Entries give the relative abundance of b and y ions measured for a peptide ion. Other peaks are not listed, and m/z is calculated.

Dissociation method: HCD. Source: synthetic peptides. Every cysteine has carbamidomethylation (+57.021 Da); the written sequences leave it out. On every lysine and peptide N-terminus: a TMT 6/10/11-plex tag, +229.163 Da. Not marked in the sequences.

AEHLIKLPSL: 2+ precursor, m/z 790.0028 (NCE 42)
1. m/z 110.071 (I=7.0) <immonium H>
2. m/z 219.134 (I=6.0) <y2>
3. m/z 301.207 (I=41.0) <b1>
4. m/z 316.187 (I=15.0) <y3>
5. m/z 430.250 (I=84.0) <b2>
6. m/z 567.309 (I=100.0) <b3>
7. m/z 575.381 (I=10.0) <y8++>
8. m/z 575.871 (I=87.0) <b6++>
9. m/z 632.413 (I=24.0) <b7++>
10. m/z 680.393 (I=76.0) <b4>
11. m/z 724.456 (I=2.0) <b9++>
12. m/z 786.529 (I=14.0) <y5>
13. m/z 793.477 (I=38.0) <b5>
14. m/z 899.613 (I=9.0) <y6>
15. m/z 1012.697 (I=4.0) <y7>
16. m/z 1149.756 (I=2.0) <y8>
17. m/z 1150.735 (I=4.0) <b6>
18. m/z 1278.798 (I=1.0) <y9>

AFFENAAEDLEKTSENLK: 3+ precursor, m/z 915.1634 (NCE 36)
1. m/z 301.207 (I=100.0) <b1>
2. m/z 376.276 (I=75.0) <y1>
3. m/z 448.276 (I=66.7) <b2>
4. m/z 489.360 (I=25.0) <y2>
5. m/z 595.344 (I=33.3) <b3>
6. m/z 603.403 (I=41.7) <y3>
7. m/z 639.395 (I=50.0) <y7++>
8. m/z 703.916 (I=16.7) <y8++>
9. m/z 724.387 (I=50.0) <b4>
10. m/z 732.445 (I=16.7) <y4>
11. m/z 760.458 (I=100.0) <y9++>
12. m/z 817.972 (I=16.7) <y10++>
13. m/z 819.477 (I=41.7) <y5>
14. m/z 838.430 (I=41.7) <b5>
15. m/z 882.493 (I=16.7) <y11++>
16. m/z 912.483 (I=25.0) <b12++>
17. m/z 918.012 (I=16.7) <y12++>
18. m/z 920.525 (I=41.7) <y6>
19. m/z 953.530 (I=16.7) <y13++>
20. m/z 963.006 (I=8.3) <b13++>
21. m/z 980.504 (I=25.0) <b7>
22. m/z 1010.552 (I=16.7) <y14++>
23. m/z 1071.044 (I=16.7) <b15++>
24. m/z 1075.073 (I=16.7) <y15++>
25. m/z 1109.547 (I=16.7) <b8>
26. m/z 1128.065 (I=16.7) <b16++>
27. m/z 1148.607 (I=16.7) <y16++>
28. m/z 1184.607 (I=8.3) <b17++>
29. m/z 1222.141 (I=16.7) <y17++>
30. m/z 1224.573 (I=50.0) <b9>
31. m/z 1277.783 (I=8.3) <y7>
32. m/z 1466.700 (I=8.3) <b11>

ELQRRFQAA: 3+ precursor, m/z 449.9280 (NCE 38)
1. m/z 161.092 (I=21.4) <y2>
2. m/z 359.213 (I=59.5) <b1>
3. m/z 374.714 (I=2.4) <y6++>
4. m/z 378.732 (I=9.5) <b4++>
5. m/z 438.744 (I=2.4) <y7++>
6. m/z 456.782 (I=9.5) <b5++>
7. m/z 472.297 (I=26.2) <b2>
8. m/z 495.286 (I=26.2) <y8++>
9. m/z 530.317 (I=100.0) <b6++>
10. m/z 592.320 (I=7.1) <y5>
11. m/z 594.346 (I=4.8) <b7++>
12. m/z 600.355 (I=9.5) <b3>

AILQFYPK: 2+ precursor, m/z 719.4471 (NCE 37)
1. m/z 301.207 (I=52.0) <b1>
2. m/z 376.276 (I=16.0) <y1>
3. m/z 414.291 (I=47.0) <b2>
4. m/z 473.328 (I=100.0) <y2>
5. m/z 527.375 (I=28.0) <b3>
6. m/z 636.392 (I=19.0) <y3>
7. m/z 655.434 (I=36.0) <b4>
8. m/z 783.460 (I=11.0) <y4>
9. m/z 802.502 (I=23.0) <b5>
10. m/z 911.519 (I=6.0) <y5>
11. m/z 965.566 (I=12.0) <b6>
12. m/z 1024.603 (I=7.0) <y6>
13. m/z 1137.687 (I=3.0) <y7>

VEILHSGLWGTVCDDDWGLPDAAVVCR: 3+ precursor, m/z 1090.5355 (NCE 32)
1. m/z 175.119 (I=8.0) <y1>
2. m/z 329.239 (I=5.7) <b1>
3. m/z 335.150 (I=8.0) <y2>
4. m/z 411.258 (I=10.2) <b5++>
5. m/z 434.218 (I=15.9) <y3>
6. m/z 444.224 (I=4.5) <y8++>
7. m/z 454.774 (I=9.1) <b6++>
8. m/z 458.281 (I=10.2) <b2>
9. m/z 483.285 (I=30.7) <b7++>
10. m/z 533.286 (I=10.2) <y4>
11. m/z 539.827 (I=40.9) <b8++>
12. m/z 571.365 (I=11.4) <b3>
13. m/z 604.324 (I=10.2) <y5>
14. m/z 632.866 (I=14.8) <b9++>
15. m/z 661.377 (I=31.8) <b10++>
16. m/z 675.361 (I=35.2) <y6>
17. m/z 684.449 (I=26.1) <b4>
18. m/z 711.901 (I=18.2) <b11++>
19. m/z 761.435 (I=6.8) <b12++>
20. m/z 790.388 (I=4.5) <y7>
21. m/z 821.508 (I=17.0) <b5>
22. m/z 841.450 (I=8.0) <b13++>
23. m/z 887.440 (I=100.0) <y8>
24. m/z 898.964 (I=9.1) <b14++>
25. m/z 908.540 (I=6.8) <b6>
26. m/z 956.477 (I=11.4) <b15++>
27. m/z 965.562 (I=9.1) <b7>
28. m/z 1000.524 (I=10.2) <y9>
29. m/z 1013.991 (I=30.7) <b16++>
30. m/z 1057.546 (I=35.2) <y10>
31. m/z 1078.646 (I=12.5) <b8>
32. m/z 1135.541 (I=21.6) <b18++>
33. m/z 1192.083 (I=6.8) <b19++>
34. m/z 1243.625 (I=18.2) <y11>
35. m/z 1264.725 (I=5.7) <b9>
36. m/z 1358.652 (I=5.7) <y12>
37. m/z 1473.679 (I=3.4) <y13>
38. m/z 1588.706 (I=4.5) <y14>
39. m/z 1748.737 (I=4.5) <y15>

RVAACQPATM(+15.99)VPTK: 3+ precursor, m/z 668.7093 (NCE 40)
1. m/z 287.692 (I=8.0) <y3++>
2. m/z 314.211 (I=2.0) <b4++>
3. m/z 376.276 (I=27.0) <y1>
4. m/z 386.271 (I=3.0) <b1>
5. m/z 394.226 (I=7.0) <b5++>
6. m/z 458.255 (I=38.0) <b6++>
7. m/z 477.323 (I=22.0) <y2>
8. m/z 506.782 (I=17.0) <b7++>
9. m/z 542.300 (I=28.0) <b8++>
10. m/z 556.377 (I=4.0) <b3>
11. m/z 574.376 (I=100.0) <y3>
12. m/z 592.824 (I=20.0) <b9++>
13. m/z 627.414 (I=3.0) <b4>
14. m/z 666.342 (I=3.0) <b10++>
15. m/z 673.445 (I=12.0) <y4>
16. m/z 787.445 (I=7.0) <b5>
17. m/z 820.480 (I=1.0) <y5>
18. m/z 915.503 (I=22.0) <b6>
19. m/z 921.528 (I=2.0) <y6>
20. m/z 1083.593 (I=4.0) <b8>
21. m/z 1184.641 (I=3.0) <b9>

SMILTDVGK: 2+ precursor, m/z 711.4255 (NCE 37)
1. m/z 317.202 (I=58.0) <b1>
2. m/z 376.276 (I=23.0) <y1>
3. m/z 433.297 (I=57.0) <y2>
4. m/z 448.243 (I=100.0) <b2>
5. m/z 532.366 (I=86.0) <y3>
6. m/z 561.327 (I=85.0) <b3>
7. m/z 647.393 (I=30.0) <y4>
8. m/z 674.411 (I=48.0) <b4>
9. m/z 748.440 (I=50.0) <y5>
10. m/z 775.459 (I=17.0) <b5>
11. m/z 861.524 (I=48.0) <y6>
12. m/z 890.485 (I=81.0) <b6>
13. m/z 974.608 (I=17.0) <y7>
14. m/z 989.554 (I=17.0) <b7>
15. m/z 1046.575 (I=7.0) <b8>
16. m/z 1105.649 (I=10.0) <y8>

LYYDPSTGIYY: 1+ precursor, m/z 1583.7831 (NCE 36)
1. m/z 343.254 (I=54.0) <b1>
2. m/z 345.145 (I=3.0) <y2>
3. m/z 506.318 (I=44.0) <b2>
4. m/z 669.381 (I=17.0) <b3>
5. m/z 784.408 (I=100.0) <b4>
6. m/z 881.461 (I=2.0) <b5>
7. m/z 968.493 (I=3.0) <b6>
8. m/z 1069.540 (I=3.0) <b7>
9. m/z 1126.562 (I=6.0) <b8>
10. m/z 1239.646 (I=1.0) <b9>

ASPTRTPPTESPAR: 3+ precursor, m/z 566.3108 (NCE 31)
1. m/z 175.119 (I=74.0) <y1>
2. m/z 246.156 (I=1.0) <y2>
3. m/z 301.207 (I=12.0) <b1>
4. m/z 343.209 (I=6.0) <y3>
5. m/z 371.724 (I=100.0) <b5++>
6. m/z 379.196 (I=8.0) <y7++>
7. m/z 388.239 (I=18.0) <b2>
8. m/z 422.248 (I=72.0) <b6++>
9. m/z 427.722 (I=64.0) <y8++>
10. m/z 430.241 (I=56.0) <y4>
11. m/z 470.774 (I=1.0) <b7++>
12. m/z 478.246 (I=3.0) <y9++>
13. m/z 519.301 (I=1.0) <b8++>
14. m/z 559.283 (I=5.0) <y5>
15. m/z 569.825 (I=7.0) <b9++>
16. m/z 586.340 (I=9.0) <b4>
17. m/z 634.346 (I=96.0) <b10++>
18. m/z 655.347 (I=13.0) <y12++>
19. m/z 660.331 (I=7.0) <y6>
20. m/z 677.862 (I=65.0) <b11++>
21. m/z 698.863 (I=19.0) <y13++>
22. m/z 757.384 (I=32.0) <y7>
23. m/z 761.907 (I=81.0) <b13++>
24. m/z 843.489 (I=1.0) <b6>
25. m/z 854.437 (I=82.0) <y8>
26. m/z 955.484 (I=30.0) <y9>